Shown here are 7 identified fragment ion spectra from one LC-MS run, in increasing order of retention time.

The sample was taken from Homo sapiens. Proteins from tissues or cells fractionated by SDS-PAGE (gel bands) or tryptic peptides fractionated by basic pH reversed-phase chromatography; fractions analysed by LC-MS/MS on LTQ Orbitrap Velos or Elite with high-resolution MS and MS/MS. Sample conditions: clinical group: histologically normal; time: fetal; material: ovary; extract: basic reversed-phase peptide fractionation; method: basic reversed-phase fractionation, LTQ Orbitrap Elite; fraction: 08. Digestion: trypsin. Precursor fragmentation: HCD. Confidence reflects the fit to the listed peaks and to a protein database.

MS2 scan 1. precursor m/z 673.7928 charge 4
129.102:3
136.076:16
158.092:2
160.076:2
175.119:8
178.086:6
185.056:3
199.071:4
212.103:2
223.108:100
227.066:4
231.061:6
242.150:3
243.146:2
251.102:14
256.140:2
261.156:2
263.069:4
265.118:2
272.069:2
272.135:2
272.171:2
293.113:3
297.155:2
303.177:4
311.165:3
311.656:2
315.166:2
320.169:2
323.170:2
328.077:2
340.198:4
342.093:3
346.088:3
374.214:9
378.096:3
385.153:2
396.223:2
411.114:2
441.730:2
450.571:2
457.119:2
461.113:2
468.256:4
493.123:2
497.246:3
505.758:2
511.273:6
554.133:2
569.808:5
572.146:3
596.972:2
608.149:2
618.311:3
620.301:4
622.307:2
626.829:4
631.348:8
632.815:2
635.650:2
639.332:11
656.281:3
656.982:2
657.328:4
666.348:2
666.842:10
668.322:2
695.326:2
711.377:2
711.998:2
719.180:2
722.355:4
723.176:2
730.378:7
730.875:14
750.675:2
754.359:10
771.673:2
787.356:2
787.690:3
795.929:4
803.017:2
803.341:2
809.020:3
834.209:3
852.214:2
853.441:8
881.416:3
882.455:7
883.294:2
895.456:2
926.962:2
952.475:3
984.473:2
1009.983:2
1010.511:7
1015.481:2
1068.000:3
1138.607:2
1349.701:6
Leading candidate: SYEDDDDM[+15.9949]DLQPNKQKDQHAGAR (prob. 0.99)
Fragment ions: Y immonium (136.08), y1-NH3 (158.09), y1 (175.12), internal-PN (212.10), a2 (223.11), internal-DD (231.06), internal-LQ (242.15), internal-NK (243.15), b2 (251.10), y5²⁺ (256.14), internal-DM[+15.9949] (263.07), internal-YE-CO (265.12), internal-YE (293.11), y3 (303.18), y6-NH3²⁺ (311.66), y6²⁺ (320.17), internal-PNK (340.20), internal-DDD (346.09), y4 (374.21), internal-DDM[+15.9949] (378.10), y8²⁺ (441.73), y12³⁺ (450.57), internal-DDDD (461.11), internal-QPNK (468.26), internal-DDDM[+15.9949] (493.12), y9-NH3²⁺ (497.25), y9²⁺ (505.76), y5 (511.27), y10²⁺ (569.81), y16³⁺ (618.31), y6-NH3 (622.31), y11²⁺ (626.83), y6 (639.33), y12-H2O²⁺ (666.35), y12-NH3²⁺ (666.84), internal-PNKQKD (711.38), y13-H2O²⁺ (730.38), y13-NH3²⁺ (730.88), y7 (754.36), y20³⁺ (771.67), y14²⁺ (795.93), y15²⁺ (853.44), y8 (882.46), y16²⁺ (926.96), y17-CH4SO²⁺ (952.48), y17²⁺ (984.47), y9 (1010.51), y10 (1138.61), y12 (1349.70)

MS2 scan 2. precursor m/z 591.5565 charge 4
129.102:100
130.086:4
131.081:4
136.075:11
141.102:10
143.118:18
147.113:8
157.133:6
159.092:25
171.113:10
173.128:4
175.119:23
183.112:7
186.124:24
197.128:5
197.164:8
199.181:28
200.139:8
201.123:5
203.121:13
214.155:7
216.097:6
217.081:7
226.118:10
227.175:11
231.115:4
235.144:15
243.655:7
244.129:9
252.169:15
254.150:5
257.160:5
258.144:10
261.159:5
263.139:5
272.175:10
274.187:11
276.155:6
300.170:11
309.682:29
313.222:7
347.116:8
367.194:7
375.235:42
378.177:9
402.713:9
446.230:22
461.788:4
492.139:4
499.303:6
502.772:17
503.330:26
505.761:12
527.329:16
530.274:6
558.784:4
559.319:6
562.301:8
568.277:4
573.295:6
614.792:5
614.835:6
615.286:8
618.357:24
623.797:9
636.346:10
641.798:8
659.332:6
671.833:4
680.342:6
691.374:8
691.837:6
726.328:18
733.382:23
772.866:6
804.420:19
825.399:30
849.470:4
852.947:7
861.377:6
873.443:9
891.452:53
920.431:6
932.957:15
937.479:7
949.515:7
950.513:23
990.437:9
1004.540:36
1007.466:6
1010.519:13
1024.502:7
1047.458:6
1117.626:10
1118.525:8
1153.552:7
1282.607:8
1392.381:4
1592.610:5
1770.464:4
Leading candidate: KALWC[+57.0215]SEDKQILSADDKTVR (prob. 0.99)
Fragment ions: W immonium (159.09), internal-LS-CO (173.13), y1 (175.12), b2-NH3 (183.11), internal-IL-CO (199.18), b2 (200.14), internal-LS (201.12), internal-SE (217.08), internal-IL (227.18), y4-NH3²⁺ (243.66), internal-DK (244.13), y4²⁺ (252.17), y2-NH3 (257.16), internal-LW-CO (272.18), y2 (274.19), internal-LW (300.17), y5²⁺ (309.68), b3 (313.22), internal-WC[+57.0215] (347.12), y6²⁺ (367.19), y3 (375.24), y7²⁺ (402.71), y8²⁺ (446.23), internal-C[+57.0215]SED (492.14), b4 (499.30), y9²⁺ (502.77), y4 (503.33), y10²⁺ (559.32), b10-H2O²⁺ (614.79), y11-NH3²⁺ (614.84), b10-NH3²⁺ (615.29), y5 (618.36), b10²⁺ (623.80), b5 (659.33), b11-NH3²⁺ (671.83), b11²⁺ (680.34), y6 (733.38), y7 (804.42), y15²⁺ (852.95), y8 (891.45), y16²⁺ (932.96), b8 (990.44), y9 (1004.54), y10 (1117.63), b9 (1118.53)

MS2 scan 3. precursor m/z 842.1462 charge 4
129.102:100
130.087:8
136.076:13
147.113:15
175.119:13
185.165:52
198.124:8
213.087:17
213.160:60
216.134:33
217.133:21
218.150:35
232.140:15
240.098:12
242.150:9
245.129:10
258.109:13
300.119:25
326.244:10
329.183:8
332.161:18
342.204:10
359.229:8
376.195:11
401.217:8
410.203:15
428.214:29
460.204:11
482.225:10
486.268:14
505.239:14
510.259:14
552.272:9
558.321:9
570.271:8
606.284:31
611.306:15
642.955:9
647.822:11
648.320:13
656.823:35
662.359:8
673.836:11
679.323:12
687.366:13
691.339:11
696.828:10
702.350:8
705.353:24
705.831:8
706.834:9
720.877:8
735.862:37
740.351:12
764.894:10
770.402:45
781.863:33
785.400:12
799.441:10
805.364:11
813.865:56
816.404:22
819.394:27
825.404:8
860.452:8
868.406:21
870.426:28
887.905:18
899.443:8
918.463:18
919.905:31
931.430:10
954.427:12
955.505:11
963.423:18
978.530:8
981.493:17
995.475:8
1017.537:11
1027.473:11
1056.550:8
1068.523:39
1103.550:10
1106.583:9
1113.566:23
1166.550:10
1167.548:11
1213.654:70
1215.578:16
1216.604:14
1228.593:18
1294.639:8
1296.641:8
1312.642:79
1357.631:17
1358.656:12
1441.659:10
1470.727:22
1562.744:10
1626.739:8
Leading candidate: RC[+57.0215]KLEEM[+15.9949]GFKDTDPDSKPFSLQETYEAK (prob. 0.99)
Fragment ions: y1-H2O (129.10), y1-NH3 (130.09), Y immonium (136.08), y1 (147.11), y2 (218.15), internal-PDS (300.12), y3-H2O (329.18), internal-PFS (332.16), b3-NH3 (428.21), internal-KDTD (460.20), b7²⁺ (482.23), y4 (510.26), b4 (558.32), y5 (611.31), y11-H2O²⁺ (647.82), b10²⁺ (648.32), y11²⁺ (656.82), b5 (687.37), b11-H2O²⁺ (696.83), internal-PFSLQE (702.35), b11²⁺ (705.83), y12²⁺ (720.88), y6 (740.35), b13-NH3²⁺ (805.36), b13²⁺ (813.87), b6 (816.40), y7 (868.41), y15²⁺ (870.43), b7-CH4SO (899.44), b15²⁺ (919.91), b16-H2O²⁺ (954.43), b7 (963.42), y8 (981.49), b17²⁺ (1027.47), y9 (1068.52), b9 (1167.55), y10 (1215.58), y11-H2O (1294.64), y11 (1312.64), b13 (1626.74)

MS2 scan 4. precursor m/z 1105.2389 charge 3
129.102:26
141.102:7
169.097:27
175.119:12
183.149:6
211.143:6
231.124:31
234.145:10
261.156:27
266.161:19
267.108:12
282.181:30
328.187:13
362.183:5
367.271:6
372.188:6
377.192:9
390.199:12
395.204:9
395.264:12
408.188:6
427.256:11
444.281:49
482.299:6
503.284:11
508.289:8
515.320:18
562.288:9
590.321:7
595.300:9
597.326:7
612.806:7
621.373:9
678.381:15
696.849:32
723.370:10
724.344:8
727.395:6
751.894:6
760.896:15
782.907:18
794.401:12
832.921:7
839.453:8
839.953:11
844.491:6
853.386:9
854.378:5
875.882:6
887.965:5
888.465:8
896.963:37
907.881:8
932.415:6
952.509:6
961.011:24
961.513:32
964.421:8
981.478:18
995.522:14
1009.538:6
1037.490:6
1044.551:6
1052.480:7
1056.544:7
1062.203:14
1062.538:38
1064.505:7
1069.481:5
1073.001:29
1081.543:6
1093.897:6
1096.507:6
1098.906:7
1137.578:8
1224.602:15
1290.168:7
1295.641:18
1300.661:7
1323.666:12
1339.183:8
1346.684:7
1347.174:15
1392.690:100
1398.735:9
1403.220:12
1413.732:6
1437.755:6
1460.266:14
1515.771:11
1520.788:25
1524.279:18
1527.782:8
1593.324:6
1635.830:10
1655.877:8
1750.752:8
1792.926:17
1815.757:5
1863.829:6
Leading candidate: KHELLNSTREDLQLDKPASGVKEEWYAR with an M+1 precursor (prob. 0.90)
Fragment ions: internal-PA-CO (141.10), internal-PA (169.10), y1 (175.12), b2 (266.16), internal-HE (267.11), b3-H2O (377.19), b3 (395.20), b4 (508.29), y4 (595.30), y10²⁺ (612.81), b5 (621.37), y12²⁺ (696.85), y5 (724.34), y13-H2O²⁺ (751.89), y13²⁺ (760.90), b13²⁺ (782.91), b14²⁺ (839.45), b14²⁺ iso1 (839.95), y6 (853.39), b15-H2O²⁺ (887.97), b15-H2O²⁺ iso1 (888.47), b15²⁺ (896.96), b16²⁺ (961.01), b16²⁺ iso1 (961.51), y7 (981.48), y17²⁺ (995.52), b17²⁺ (1009.54), y27³⁺ (1062.20), y8-H2O (1062.54), precursor-H2O³⁺ (1098.91), y9 (1137.58), y10 (1224.60), y11 (1295.64), b11 (1323.67), y23²⁺ (1346.68), y23²⁺ iso1 (1347.17), y12 (1392.69), y24²⁺ (1403.22), y26-NH3²⁺ (1515.77), y13 (1520.79), y26²⁺ (1524.28), y14 (1635.83), b15 (1792.93)

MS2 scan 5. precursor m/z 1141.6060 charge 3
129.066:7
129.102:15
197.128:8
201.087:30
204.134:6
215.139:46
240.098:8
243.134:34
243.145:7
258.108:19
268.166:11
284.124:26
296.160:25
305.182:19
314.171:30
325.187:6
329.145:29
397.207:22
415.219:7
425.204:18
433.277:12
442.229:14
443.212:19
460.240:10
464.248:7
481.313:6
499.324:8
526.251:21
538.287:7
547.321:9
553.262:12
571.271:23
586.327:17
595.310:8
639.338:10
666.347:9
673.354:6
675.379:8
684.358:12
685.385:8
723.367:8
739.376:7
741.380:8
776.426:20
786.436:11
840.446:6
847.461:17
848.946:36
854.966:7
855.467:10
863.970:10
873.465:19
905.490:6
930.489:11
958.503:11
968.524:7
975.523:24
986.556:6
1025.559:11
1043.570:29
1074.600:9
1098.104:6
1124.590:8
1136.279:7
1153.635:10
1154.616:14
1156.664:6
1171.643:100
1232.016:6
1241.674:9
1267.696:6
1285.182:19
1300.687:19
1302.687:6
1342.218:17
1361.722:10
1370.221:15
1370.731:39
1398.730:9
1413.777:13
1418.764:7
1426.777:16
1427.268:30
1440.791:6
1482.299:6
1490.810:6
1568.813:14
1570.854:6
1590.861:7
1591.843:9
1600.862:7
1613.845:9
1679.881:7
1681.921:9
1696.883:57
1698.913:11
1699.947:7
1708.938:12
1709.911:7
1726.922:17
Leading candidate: ELAEQLGLSTGEKEKLPGELEPVQATQNKTGK (prob. 0.99)
Fragment ions: y1-H2O (129.10), internal-PV (197.13), internal-AE (201.09), y2 (204.13), a2 (215.14), internal-EQ-H2O (240.10), b2 (243.13), internal-NK (243.15), internal-EQ (258.11), internal-LPG (268.17), internal-PGE (284.12), b3-H2O (296.16), y3 (305.18), b3 (314.17), internal-PVQ (325.19), internal-AEQ (329.15), internal-LPGE (397.21), a4 (415.22), b4-H2O (425.20), y4 (433.28), internal-LAEQ (442.23), b4 (443.21), internal-KEKL (499.32), internal-PGELE (526.25), y5 (547.32), b5-H2O (553.26), b5 (571.27), y11²⁺ (586.33), b6-H2O (666.35), y6 (675.38), b6 (684.36), b7-H2O (723.37), b7 (741.38), y7 (776.43), y8 (847.46), y16²⁺ (848.95), b16-H2O²⁺ (854.97), b16-H2O²⁺ iso1 (855.47), b16²⁺ (863.97), y17²⁺ (905.49), y9-NH3 (958.50), y9 (975.52), y19-NH3²⁺ (1025.56), y10 (1074.60), y20²⁺ (1098.10), y11-H2O (1153.64), y11-NH3 (1154.62), y11 (1171.64), y23²⁺ (1241.67), y24²⁺ (1285.18), y12 (1300.69), y26-NH3²⁺ (1361.72), y26²⁺ (1370.22), y26²⁺ iso1 (1370.73), y13 (1413.78), y27²⁺ (1426.78), y27²⁺ iso1 (1427.27), y28-NH3²⁺ (1482.30), y28²⁺ (1490.81), y30²⁺ (1590.86), b15 (1613.85), y16-NH3 (1679.88), y16 (1696.88), b16-NH3 (1709.91), b16 (1726.92)

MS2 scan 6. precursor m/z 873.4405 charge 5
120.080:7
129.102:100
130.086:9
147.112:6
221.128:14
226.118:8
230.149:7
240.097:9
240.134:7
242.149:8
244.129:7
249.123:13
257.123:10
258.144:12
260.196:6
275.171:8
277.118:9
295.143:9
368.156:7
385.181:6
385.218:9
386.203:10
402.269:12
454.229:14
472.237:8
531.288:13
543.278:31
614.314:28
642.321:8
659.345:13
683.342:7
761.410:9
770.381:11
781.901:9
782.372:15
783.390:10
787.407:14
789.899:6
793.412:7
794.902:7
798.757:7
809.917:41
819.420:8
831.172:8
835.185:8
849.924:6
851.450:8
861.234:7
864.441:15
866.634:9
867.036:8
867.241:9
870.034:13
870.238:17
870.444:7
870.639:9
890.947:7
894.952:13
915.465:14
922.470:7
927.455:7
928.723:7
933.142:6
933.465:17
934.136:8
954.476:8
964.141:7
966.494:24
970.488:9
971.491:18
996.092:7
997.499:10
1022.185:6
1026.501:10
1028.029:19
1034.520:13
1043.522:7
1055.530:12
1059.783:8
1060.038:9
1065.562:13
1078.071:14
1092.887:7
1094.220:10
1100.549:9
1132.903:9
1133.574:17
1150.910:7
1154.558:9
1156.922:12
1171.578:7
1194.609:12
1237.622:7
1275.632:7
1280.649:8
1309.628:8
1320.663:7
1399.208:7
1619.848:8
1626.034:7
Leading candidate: KTFFEELAVEDKQ[+0.9840]AGEEEKVLKEKEQQQQQQQQQQK (prob. 0.90); alternatively KTFFEELAVEDKQAGEEEKVLKEKEQQQQQQQQQQK with an M+1 precursor (prob. 0.10)
Either deamidation, or the instrument picked a heavier isotope.
Fragment ions (first sequence): F immonium (120.08), y1-H2O (129.10), y1-NH3 (130.09), y1 (147.11), b2 (230.15), y2-NH3 (258.14), y2 (275.17), internal-QQQ (385.18), y3-H2O (385.22), y3-NH3 (386.20), internal-VEDK (472.24), y4 (531.29), y5-NH3 (642.32), y5 (659.35), y18³⁺ (761.41), b20³⁺ (770.38), b6 (782.37), y6 (787.41), b14²⁺ (819.42), precursor-NH3⁵⁺ (870.03), precursor-NH3⁵⁺ iso1 (870.24), precursor-NH3⁵⁺ iso2 (870.44), precursor-NH3⁵⁺ iso3 (870.64), y7 (915.47), y23³⁺ (933.14), b8 (966.49), y15²⁺ (971.49), b26³⁺ (1022.19), y8-NH3 (1026.50), y16²⁺ (1028.03), y8 (1043.52), b9 (1065.56), y9-NH3 (1154.56), y29³⁺ (1156.92), y9 (1171.58), b10 (1194.61), y31³⁺ (1237.62), y32³⁺ (1280.65), b11 (1309.63), y23²⁺ (1399.21)

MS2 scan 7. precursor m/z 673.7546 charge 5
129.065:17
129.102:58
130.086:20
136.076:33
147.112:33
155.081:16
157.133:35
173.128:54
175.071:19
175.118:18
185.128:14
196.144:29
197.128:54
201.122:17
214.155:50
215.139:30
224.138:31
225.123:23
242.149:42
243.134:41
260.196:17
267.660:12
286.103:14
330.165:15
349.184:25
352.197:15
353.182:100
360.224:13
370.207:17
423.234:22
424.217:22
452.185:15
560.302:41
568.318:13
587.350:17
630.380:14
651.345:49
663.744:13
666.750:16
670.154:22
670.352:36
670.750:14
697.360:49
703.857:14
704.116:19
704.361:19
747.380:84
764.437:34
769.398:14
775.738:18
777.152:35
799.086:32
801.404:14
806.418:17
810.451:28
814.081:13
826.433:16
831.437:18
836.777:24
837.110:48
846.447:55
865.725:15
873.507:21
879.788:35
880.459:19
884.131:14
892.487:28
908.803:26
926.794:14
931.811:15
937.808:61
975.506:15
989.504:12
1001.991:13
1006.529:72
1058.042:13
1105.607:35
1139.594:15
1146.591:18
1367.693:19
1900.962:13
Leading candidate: QLQALSSELAQARDETKKTQNDVLHAENVK (prob. 0.90)
Fragment ions: y1-H2O (129.10), y1-NH3 (130.09), y1 (147.11), internal-AL-CO (157.13), internal-LS-CO (173.13), internal-SS (175.07), internal-AL (185.13), internal-LS (201.12), a2 (214.16), internal-EL-CO (215.14), b2-H2O (224.14), b2-NH3 (225.12), b2 (242.15), internal-EL (243.13), internal-SEL (330.17), y6²⁺ (349.18), b3-H2O (352.20), b3-NH3 (353.18), y3 (360.22), b3 (370.21), b4-H2O (423.23), b4-NH3 (424.22), internal-HAEN (452.19), y5 (560.30), precursor-H2O⁵⁺ (670.15), precursor-NH3⁵⁺ (670.35), y6 (697.36), b14-H2O²⁺ (747.38), y21³⁺ (799.09), y7 (810.45), y22³⁺ (836.78), y22³⁺ iso1 (837.11), y23³⁺ (879.79), y8-NH3 (892.49), y24³⁺ (908.80), y25³⁺ (937.81), y26³⁺ (975.51), y9-H2O (1006.53), y12 (1367.69)